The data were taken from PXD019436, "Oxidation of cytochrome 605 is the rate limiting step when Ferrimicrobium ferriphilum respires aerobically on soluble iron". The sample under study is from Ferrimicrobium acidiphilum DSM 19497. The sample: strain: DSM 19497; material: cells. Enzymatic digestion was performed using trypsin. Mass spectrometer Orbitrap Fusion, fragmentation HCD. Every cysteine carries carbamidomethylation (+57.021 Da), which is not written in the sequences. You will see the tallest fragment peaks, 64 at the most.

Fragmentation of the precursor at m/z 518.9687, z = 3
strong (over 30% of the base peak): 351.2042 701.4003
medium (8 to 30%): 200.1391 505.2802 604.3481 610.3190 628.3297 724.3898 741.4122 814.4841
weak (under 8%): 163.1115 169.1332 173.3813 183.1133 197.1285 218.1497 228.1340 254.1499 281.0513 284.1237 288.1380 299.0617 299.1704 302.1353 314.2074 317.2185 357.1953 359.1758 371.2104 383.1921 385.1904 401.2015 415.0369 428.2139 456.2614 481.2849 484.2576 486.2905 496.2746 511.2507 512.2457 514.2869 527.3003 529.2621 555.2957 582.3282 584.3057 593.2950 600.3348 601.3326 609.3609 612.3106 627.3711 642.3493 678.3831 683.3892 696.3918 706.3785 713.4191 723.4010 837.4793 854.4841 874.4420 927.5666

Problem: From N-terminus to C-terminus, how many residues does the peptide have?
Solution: Number of residues: 15.

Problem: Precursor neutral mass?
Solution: 1553.884 Da, i.e. (m/z − 1.00728) × 3.

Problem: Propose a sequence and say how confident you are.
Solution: NIAETVLIPVGMVAK
Match confidence: secure, 99%

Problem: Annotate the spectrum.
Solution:
mz,ion
169.1332,PV-CO internal
197.1285,PV internal
200.1391,a(2)
218.1497,y(2)
228.1340,b(2)
254.1499,PVG internal
284.1237,AET-H2O internal
288.1380,VGM internal
299.1704,b(3)
302.1353,AET internal
314.2074,TVL internal
317.2185,y(3)
351.2042,y(7)++
359.1758,GMVA internal
385.1904,PVGM internal
401.2015,AETV internal
428.2139,b(4)
484.2576,PVGMV internal
505.2802,y(5)
511.2507,b(5)-H2O
529.2621,b(5)
555.2957,PVGMVA internal
600.3348,a(6)
604.3481,y(6)
610.3190,b(6)-H2O
628.3297,b(6)
701.4003,y(7)
713.4191,a(7)
723.4010,b(7)-H2O
724.3898,b(7)-NH3
741.4122,b(7)
814.4841,y(8)
927.5666,y(9)

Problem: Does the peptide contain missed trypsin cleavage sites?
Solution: None.